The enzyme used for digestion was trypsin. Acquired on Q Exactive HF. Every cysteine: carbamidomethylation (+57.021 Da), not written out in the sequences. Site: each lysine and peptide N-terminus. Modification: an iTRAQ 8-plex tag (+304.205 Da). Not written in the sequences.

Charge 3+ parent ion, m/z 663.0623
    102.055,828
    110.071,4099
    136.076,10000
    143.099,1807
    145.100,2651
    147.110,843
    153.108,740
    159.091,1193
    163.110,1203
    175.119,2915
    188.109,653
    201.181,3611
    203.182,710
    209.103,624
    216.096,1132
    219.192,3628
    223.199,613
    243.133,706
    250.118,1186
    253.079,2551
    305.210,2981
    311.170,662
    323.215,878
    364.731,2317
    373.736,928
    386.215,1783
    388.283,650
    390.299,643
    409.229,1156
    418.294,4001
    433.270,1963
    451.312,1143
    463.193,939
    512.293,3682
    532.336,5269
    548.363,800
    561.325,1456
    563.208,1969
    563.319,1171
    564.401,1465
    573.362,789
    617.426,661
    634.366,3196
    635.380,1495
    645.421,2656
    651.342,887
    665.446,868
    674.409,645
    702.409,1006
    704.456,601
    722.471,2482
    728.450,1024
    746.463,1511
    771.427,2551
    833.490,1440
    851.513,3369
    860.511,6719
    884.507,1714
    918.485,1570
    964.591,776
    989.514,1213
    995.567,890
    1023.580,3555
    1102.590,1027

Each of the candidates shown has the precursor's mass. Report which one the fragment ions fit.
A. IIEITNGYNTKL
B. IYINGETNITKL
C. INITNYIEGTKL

C, peptide INITNYIEGTKL.

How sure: 99%
Fragment annotation: imm E (102.055), imm Y (136.076), whole tag (305.210), a(1) (390.299), b(1) (418.294), b(2) (532.336), y(2) (564.401), a(3) (617.426), b(3) (645.421), y(3) (665.446), y(4)-H2O (704.456), y(4) (722.471), b(4)-H2O (728.450), b(4) (746.463), y(5)-H2O (833.490), y(5) (851.513), b(5) (860.511), y(6) (964.591), b(6) (1023.580)